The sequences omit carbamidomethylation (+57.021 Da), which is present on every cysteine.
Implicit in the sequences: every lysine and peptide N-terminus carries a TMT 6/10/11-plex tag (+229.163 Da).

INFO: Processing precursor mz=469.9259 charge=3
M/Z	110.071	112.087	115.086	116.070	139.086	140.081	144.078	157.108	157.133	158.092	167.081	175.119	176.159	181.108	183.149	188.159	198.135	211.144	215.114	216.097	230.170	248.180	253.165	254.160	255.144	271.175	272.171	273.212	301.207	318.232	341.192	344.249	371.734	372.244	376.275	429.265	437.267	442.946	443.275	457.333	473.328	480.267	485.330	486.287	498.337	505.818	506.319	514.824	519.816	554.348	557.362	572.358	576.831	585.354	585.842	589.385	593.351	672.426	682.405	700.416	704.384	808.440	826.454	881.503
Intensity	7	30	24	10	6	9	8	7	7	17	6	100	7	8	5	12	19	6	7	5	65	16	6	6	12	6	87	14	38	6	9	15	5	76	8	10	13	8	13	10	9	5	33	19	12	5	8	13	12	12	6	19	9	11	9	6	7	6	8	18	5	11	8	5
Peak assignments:
175.119 → y(1) +R
272.171 → y(2) +P
301.207 → b(1) +A
372.244 → b(2) +A
485.330 → b(3) +I
572.358 → b(4) +S
700.416 → b(5) +Q
157.108 → y(1)-H2O
158.092 → y(1)-NH3
254.160 → y(2)-H2O
255.144 → y(2)-NH3
341.192 → y(3)-H3PO4
554.348 → b(4)-H2O
682.405 → b(5)-H2O
519.816 → b(8)-H3PO4^2
273.212 → a(1)
344.249 → a(2)
457.333 → a(3)
672.426 → a(5)
437.267 → precursor-H3PO4^3
704.384 → precursor^2
216.097 → internal SQ
112.087 → R-NH3 immonium
230.170 → tag ion
Rank 1: AAISQLRS[+79.9663]PR [99%]
Molecular formula: C54[13C]4H104N18[15N]O19P
Theoretical neutral mass: 1406.7598 Da
Precursor mass error: -2.8 ppm
Explained intensity: 63%
Bond coverage: 7 of 9
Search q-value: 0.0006
Taxon: Homo sapiens
Observed mass: 1406.756 Da
Order taken from the database: L6-S8

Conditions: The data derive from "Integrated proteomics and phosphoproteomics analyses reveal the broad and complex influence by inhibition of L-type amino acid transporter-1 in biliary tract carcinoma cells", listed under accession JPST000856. Sampled organism(s): Homo sapiens. Conditions of this sample: strain: KKU-100; material: biliary tract cancer cells; extract: IMAC phosphopeptide enrichment. Digest: trypsin. Acquired on Q Exactive.